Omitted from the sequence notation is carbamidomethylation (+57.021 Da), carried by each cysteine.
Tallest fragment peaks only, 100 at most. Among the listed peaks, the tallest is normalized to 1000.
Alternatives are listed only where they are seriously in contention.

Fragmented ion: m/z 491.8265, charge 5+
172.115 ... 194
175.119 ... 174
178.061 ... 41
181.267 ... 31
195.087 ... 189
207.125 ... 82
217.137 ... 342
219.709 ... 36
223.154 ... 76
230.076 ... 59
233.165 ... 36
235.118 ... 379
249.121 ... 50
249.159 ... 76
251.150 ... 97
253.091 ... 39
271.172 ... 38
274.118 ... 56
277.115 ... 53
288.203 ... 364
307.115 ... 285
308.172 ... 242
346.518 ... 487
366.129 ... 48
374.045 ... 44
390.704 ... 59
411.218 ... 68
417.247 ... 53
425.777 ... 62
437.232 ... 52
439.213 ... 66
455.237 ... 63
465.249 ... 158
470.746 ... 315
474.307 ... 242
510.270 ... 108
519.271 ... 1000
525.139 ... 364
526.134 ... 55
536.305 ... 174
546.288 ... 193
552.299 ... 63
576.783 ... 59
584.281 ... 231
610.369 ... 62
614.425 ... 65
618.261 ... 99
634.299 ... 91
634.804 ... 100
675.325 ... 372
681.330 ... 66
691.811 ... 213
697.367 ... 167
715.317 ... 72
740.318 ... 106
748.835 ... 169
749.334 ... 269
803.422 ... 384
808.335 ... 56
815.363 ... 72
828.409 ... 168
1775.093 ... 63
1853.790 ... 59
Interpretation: MIGHIFEMNDDDPHKEEEIR [very strong]
Mods: none
Formula: C104H159N29O36S2
Matched intensity: 67%
Organism: Homo sapiens
Order taken from the database: M1-H4, F6-E7
Assignments:
y1	175.119
int. GH	195.087
int. PH-CO	207.125
a2	217.137
int. HI-CO	223.154
int. ND	230.076
int. PH	235.118
int. HI	251.150
y2-NH3	271.172
y2	288.203
int. IGH	308.172
y8+++	346.518
a4	411.218
y3	417.247
b4	439.213
int. GHIF	455.237
y7++	470.746
y8-H2O++	510.270
y8++	519.271
y4	546.288
b5	552.299
y9++	576.783
y10++	634.299
y10++ isotope	634.804
y5	675.325
y11++	691.811
y12-NH3++	740.318
y12++	748.835
y12++ isotope	749.334
y6	803.422
b7	828.409

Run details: The sample was prepared from Homo sapiens. The sample: strain: LoVo. Digestion: trypsin. Method used for fragmentation: HCD.